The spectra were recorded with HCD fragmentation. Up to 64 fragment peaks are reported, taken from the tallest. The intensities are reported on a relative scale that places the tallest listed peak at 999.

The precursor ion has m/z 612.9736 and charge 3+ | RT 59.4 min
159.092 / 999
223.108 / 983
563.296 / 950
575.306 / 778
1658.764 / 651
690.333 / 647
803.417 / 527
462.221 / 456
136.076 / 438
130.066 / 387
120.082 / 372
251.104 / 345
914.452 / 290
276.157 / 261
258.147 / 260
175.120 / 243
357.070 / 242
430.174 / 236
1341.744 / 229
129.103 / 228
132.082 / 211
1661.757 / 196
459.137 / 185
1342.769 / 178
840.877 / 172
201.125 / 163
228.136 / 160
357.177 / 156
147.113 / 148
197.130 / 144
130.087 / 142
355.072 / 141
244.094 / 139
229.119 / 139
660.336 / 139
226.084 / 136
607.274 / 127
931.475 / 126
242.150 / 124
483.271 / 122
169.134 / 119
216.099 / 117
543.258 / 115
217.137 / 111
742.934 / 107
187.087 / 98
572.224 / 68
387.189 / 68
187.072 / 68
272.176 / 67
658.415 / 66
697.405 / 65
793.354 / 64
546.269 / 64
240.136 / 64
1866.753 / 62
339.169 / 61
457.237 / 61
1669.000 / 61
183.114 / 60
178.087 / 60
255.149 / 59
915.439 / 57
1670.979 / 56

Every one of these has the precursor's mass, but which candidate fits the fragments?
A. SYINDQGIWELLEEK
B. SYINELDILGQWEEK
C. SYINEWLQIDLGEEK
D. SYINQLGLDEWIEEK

C, i.e. SYINEWLQIDLGEEK. Ion matches (b and y): 3 for A, 4 for B, 10 for C and 3 for D.

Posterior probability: 99%
Marked peaks:
147.113: y1
276.157: y2
462.221: y4
575.306: y5
690.333: y6
803.417: y7
931.475: y8
251.104: b2
607.274: b5
793.354: b6
129.103: y1-H2O
130.087: y1-NH3
258.147: y2-H2O
387.189: y3-H2O
914.452: y8-NH3
457.237: y8-H2O²⁺
223.108: a2
187.072: internal GE
201.125: internal ID-CO
216.099: internal NE-CO
226.084: internal NE-H2O
228.136: internal IN
229.119: internal ID
242.150: internal LQ
244.094: internal NE
339.169: internal INE-H2O
357.177: internal INE
430.174: internal NEW
543.258: internal INEW
136.076: immonium Y
159.092: immonium W